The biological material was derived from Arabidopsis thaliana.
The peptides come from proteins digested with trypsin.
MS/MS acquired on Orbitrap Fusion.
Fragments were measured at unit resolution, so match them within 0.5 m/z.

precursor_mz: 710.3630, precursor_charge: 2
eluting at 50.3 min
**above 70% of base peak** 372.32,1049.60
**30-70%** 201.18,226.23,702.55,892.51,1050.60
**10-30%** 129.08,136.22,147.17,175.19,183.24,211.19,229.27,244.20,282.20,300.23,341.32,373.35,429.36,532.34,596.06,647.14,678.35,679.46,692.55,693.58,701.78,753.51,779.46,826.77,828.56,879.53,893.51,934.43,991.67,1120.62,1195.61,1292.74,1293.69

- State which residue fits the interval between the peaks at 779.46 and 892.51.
  The observed gap, 113.05, agrees with the residue mass of leucine or isoleucine (L/I), 113.08.

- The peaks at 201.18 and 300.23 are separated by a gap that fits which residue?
  The gap is 99.05, which matches valine (V), residue mass 99.07.

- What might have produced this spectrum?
  EAVEVLDQM(ox)ITR
Assignment confidence: 0.99

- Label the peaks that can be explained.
  372.32 = y3-NH3; 892.51 = y7; 201.18 = b2; 779.46 = y6; 1120.62 = y9; 373.35 = y3-NH3 iso1; 991.67 = y8; 300.23 = b3; 175.19 = y1; 429.36 = b4; 893.51 = y7 iso1; 183.24 = b2-H2O; 282.20 = b3-H2O

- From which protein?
  Pentatricopeptide repeat-containing protein At3g53700, chloroplastic (MEE40, Q9LFF1), residues 348 to 359; the same sequence is also encoded elsewhere (other genes: 3).

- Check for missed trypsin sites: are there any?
  It has none.

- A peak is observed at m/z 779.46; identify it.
  m/z 779.46: y6, the last 6 residues (DQMITR), charge 1+.

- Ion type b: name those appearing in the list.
  b2, b3 and b4.